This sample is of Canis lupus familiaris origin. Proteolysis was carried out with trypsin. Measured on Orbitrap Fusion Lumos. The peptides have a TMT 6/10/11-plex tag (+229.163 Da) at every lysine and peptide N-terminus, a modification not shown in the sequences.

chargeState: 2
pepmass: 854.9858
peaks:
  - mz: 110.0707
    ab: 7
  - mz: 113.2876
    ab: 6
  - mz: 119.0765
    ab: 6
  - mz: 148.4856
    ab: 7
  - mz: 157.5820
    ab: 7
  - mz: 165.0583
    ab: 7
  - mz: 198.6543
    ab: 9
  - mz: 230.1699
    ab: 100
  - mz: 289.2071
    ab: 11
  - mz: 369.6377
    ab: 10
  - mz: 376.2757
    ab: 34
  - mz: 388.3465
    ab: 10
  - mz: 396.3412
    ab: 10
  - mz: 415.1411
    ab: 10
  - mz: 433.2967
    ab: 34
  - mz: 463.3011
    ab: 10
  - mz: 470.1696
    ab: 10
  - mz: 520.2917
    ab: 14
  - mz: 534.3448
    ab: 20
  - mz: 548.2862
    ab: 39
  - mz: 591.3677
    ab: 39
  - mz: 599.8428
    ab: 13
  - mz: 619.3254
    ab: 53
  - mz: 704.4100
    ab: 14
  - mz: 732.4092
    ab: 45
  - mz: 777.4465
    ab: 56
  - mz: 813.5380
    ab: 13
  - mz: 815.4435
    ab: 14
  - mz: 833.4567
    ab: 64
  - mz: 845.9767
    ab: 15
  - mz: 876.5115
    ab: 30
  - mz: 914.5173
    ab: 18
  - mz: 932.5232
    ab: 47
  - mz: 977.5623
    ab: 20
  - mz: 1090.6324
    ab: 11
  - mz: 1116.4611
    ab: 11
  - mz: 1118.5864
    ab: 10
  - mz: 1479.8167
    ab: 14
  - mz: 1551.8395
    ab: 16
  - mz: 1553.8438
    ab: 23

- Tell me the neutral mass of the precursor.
  Multiplying (m/z − 1.00728) by 2 gives a neutral mass of 1707.957 Da.

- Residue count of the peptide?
  It has 13 residues.

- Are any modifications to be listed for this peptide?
  No, none to report.

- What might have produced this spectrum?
  SSGSALTVWGTGK
Est. probability: 0.99

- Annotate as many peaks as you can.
  cleaved tag 230.1699 | a1 289.2071 | y1 376.2757 | y2 433.2967 | a4 520.2917 | y3 534.3448 | b4 548.2862 | y4 591.3677 | b5 619.3254 | a6 704.4100 | b6 732.4092 | y5 777.4465 | b7-H2O 815.4435 | b7 833.4567 | p-H2O^2+ 845.9767 | y6 876.5115 | b8-H2O 914.5173 | b8 932.5232 | y7 977.5623

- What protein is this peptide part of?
  GDP-L-fucose synthase (GFUS, A0A8I3NTS0), residues 277 to 289.